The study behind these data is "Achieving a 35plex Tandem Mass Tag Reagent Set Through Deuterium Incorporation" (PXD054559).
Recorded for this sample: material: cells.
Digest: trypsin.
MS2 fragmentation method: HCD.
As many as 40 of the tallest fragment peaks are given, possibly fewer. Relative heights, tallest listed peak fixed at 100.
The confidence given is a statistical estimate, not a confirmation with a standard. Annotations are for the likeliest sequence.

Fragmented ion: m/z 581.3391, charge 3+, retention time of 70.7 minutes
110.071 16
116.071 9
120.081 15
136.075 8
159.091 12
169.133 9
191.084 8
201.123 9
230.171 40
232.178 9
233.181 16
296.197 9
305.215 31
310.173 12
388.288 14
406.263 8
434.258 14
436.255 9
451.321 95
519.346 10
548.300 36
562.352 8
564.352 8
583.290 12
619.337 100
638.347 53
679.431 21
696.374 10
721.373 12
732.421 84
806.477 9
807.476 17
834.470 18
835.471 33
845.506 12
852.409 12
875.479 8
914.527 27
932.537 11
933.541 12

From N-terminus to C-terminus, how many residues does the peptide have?
10 residues in total.

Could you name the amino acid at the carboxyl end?
Residue: lysine (K).

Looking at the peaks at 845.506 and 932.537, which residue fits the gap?
A residue mass of 87.032, that of serine (S), matches the observed gap of 87.031.

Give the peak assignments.
201.12 int LS, 305.22 whole tag, 451.32 y1, 548.30 b2, 562.35 y2-H2O, 619.34 b3, 679.43 y3, 732.42 b4, 845.51 b5, 914.53 b6-H2O, 932.54 b6, 933.54 b6 iso1

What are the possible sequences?
- (+304.21)-NEALLSMVEK(+304.21) (98%)

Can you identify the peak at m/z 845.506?
m/z 845.506 = b5; the first 5 residues (NEALL), charge 1+.

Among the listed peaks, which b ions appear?
b2, b3, b4, b5 and b6.

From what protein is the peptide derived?
Caspase recruitment domain-containing protein 8 (CARD8, Q9Y2G2), residues 499 to 508.

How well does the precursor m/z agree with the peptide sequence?
The mass error is +0.8 ppm, as the calculated m/z is 581.3386.